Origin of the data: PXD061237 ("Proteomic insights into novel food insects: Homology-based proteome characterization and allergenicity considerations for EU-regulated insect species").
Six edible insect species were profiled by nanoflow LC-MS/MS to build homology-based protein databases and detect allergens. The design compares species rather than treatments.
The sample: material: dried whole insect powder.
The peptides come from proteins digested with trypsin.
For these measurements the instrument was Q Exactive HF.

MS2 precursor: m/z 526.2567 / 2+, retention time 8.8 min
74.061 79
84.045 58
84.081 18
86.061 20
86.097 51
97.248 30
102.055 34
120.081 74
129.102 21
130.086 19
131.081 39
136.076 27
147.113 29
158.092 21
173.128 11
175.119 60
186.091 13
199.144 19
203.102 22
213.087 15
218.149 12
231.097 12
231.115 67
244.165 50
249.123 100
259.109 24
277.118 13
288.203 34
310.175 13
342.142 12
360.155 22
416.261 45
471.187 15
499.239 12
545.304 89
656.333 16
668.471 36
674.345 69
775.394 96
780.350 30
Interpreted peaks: y1 147.113, y2 218.149, y7 780.350, y1-H2O 129.102, y1-NH3 130.086, a1 131.081, a2 244.165, imm T 74.061, imm K-NH3 84.081, imm L/I 86.097, imm F 120.081
Potential peptides: {"(+57.02)-TLNDFDAAK": 0.35, "something unlisted": 0.65}